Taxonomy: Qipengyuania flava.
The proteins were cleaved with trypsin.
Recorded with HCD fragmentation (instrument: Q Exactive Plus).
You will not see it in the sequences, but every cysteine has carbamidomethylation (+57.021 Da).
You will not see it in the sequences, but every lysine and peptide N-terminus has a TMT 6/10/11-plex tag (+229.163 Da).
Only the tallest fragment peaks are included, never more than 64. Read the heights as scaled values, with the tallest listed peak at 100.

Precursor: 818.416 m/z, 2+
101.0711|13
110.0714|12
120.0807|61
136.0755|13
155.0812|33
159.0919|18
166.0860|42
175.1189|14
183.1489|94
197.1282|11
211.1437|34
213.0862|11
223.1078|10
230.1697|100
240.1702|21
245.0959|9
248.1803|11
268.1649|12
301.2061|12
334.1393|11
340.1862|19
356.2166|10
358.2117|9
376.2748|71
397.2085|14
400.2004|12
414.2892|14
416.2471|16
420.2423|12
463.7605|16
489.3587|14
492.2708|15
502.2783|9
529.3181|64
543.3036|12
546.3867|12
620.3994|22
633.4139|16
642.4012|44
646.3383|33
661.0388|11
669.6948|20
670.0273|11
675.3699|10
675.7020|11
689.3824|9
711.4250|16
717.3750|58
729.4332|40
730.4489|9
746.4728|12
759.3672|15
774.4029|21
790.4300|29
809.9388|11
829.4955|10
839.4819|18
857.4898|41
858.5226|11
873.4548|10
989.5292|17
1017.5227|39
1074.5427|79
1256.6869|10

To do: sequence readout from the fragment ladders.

Precursor m/z 818.416 at 2+ works out to 1634.817 Da neutral mass.

Starting from a proton (1.007), the b series reads from the N-terminus:
b1 301.2061: +300.1988 = A with the terminal +229.16
b2 414.2892: +113.0831 = L/I
b3 529.3181: +115.0289 = D
b4 642.4012: +113.0831 = L/I
b5 729.4332: +87.0320 = S
b6 857.4898: +128.0566 = Q
b7 1017.5227: +160.0329 = C(+57.02)
b8 1074.5427: +57.0200 = G
MH+ minus water minus the last b ion: 543.27 = an unresolved gap

The steps fix ALDLSQCG(543.27 Da), where a mass stands for residues that they leave open. Mass does not tell L from I, so L stands for either.

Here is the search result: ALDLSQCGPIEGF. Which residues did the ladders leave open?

543.27: PIEGF, 543.269 by calculation
The whole peptide comes to 1634.818 Da, against 1634.817 measured.

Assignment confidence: high
Labelled peaks: tag ion = 230.1697 | b(8) = 1074.5427 | b(3) = 529.3181 | imm. F = 120.0807 | b(4) = 642.4012 | y(1) = 166.0860 | b(6) = 857.4898 | b(5) = 729.4332 | b(7) = 1017.5227 | int PIE = 340.1862 | b(6)-18 = 839.4819 | a(7) = 989.5292 | b(5)-18 = 711.4250 | int GPIE = 397.2085 | b(2) = 414.2892 | imm. Q = 101.0711 | b(1) = 301.2061 | int GPI = 268.1649 | y(3)-18 = 334.1393 | a(6) = 829.4955 | y(2) = 223.1078